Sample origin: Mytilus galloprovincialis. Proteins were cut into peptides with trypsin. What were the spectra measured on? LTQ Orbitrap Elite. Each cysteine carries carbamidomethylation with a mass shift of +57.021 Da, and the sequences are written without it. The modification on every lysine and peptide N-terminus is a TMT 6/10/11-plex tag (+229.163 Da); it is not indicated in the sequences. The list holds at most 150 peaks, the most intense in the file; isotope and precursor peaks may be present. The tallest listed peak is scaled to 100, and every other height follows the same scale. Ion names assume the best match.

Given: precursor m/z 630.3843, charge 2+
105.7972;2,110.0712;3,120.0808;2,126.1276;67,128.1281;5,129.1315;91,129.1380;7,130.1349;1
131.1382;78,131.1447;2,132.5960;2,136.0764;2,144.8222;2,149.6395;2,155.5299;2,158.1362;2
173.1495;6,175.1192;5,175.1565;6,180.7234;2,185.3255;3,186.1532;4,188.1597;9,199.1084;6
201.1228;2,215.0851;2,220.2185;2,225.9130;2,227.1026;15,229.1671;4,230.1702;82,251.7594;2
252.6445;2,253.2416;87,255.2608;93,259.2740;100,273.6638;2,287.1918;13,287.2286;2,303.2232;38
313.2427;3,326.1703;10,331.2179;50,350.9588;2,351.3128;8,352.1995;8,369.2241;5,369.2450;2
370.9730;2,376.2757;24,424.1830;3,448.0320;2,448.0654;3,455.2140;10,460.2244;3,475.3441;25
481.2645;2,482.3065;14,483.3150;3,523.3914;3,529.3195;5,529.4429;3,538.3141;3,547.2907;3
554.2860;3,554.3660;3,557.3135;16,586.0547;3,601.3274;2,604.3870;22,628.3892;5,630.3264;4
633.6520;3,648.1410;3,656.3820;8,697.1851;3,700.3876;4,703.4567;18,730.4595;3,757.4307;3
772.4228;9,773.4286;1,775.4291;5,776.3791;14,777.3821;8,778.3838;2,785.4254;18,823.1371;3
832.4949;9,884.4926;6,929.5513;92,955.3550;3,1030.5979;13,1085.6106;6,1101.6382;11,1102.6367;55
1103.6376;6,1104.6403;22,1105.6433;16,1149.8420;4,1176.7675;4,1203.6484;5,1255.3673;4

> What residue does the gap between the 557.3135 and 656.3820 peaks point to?
That is a gap of 99.0685, so it matches valine (V) (residue mass 99.0684).

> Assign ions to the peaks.
126.1276 -> reporter ion | 128.1281 -> reporter ion | 129.1315 -> reporter ion | 129.1380 -> reporter ion | 130.1349 -> reporter ion | 131.1382 -> reporter ion | 131.1447 -> reporter ion | 230.1702 -> cleaved tag | 303.2232 -> a1+ | 326.1703 -> internal-PEV | 331.2179 -> b1+ | 376.2757 -> y1+ | 455.2140 -> internal-PEVE | 475.3441 -> y2+ | 529.3195 -> a3+ | 554.2860 -> internal-PEVEV | 557.3135 -> b3+ | 604.3870 -> y3+ | 628.3892 -> a4+ | 656.3820 -> b4+ | 703.4567 -> y4+ | 757.4307 -> a5+ | 785.4254 -> b5+ | 832.4949 -> y5+ | 884.4926 -> b6+ | 929.5513 -> y6+

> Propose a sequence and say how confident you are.
TPEVEVK
Match confidence: 95%

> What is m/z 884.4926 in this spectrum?
At m/z 884.4926 the ion is b6+, which denotes the first 6 residues (TPEVEV), charge 1+.